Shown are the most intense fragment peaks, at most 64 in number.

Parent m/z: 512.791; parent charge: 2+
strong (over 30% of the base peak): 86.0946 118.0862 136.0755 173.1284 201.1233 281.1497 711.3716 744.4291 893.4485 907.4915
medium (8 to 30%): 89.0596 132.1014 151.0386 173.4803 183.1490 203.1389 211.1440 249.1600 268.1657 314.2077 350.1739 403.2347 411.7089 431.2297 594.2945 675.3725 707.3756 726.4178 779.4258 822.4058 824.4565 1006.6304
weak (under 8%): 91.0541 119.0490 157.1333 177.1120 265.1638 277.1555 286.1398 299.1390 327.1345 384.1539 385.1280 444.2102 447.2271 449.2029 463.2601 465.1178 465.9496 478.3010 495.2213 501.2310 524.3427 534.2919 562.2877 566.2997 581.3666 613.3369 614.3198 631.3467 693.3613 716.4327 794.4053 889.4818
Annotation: 118.0862 is y1 +V, 281.1497 is y2 +Y, 444.2102 is y3 +Y, 501.2310 is y4 +G, 614.3198 is y5 +L, 711.3716 is y6 +P, 824.4565 is y7 +L, 201.1233 is b2 +SL, 314.2077 is b3 +L, 524.3427 is b5 +PL, 581.3666 is b6 +G, 744.4291 is b7 +Y, 907.4915 is b8 +Y, 726.4178 is b7-H2O, 889.4818 is b8-H2O, 173.1284 is a2, 716.4327 is a7, 183.1490 is int. LP-CO, 211.1440 is int. LP, 268.1657 is int. PLG, 299.1390 is int. YY-CO, 327.1345 is int. YY, 384.1539 is int. GYY, 431.2297 is int. PLGY, 594.2945 is int. PLGYY, 86.0946 is imm(L/I), 136.0755 is imm(Y)
Peptide call: SLLPLGYYV (confidence 0.99)
Calculated monoisotopic mass: 1023.5641 Da; Matched intensity: 66%; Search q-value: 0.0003; Protein match: E3 ubiquitin-protein ligase TM129 (TMEM129, A0AVI4); Protein positions: 64-72; Species: Homo sapiens; Neutral mass: 1023.567 Da; Order not shown by the fragments: S1-L2

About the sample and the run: The sample was obtained from Homo sapiens. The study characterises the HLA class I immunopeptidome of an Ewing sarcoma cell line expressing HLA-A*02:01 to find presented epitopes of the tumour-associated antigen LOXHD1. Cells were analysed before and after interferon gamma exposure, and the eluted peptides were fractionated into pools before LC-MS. Recorded for this sample: run type: fraction series; strain: SK-N-MC expressing HLA-A*02:01; material: cells; health: Ewing sarcoma; treatment: untreated; extract: HLA class I peptides (bb7.2 immunoprecipitation); fraction: 10. There was no protease digestion in this experiment. The instrument used was Orbitrap Fusion.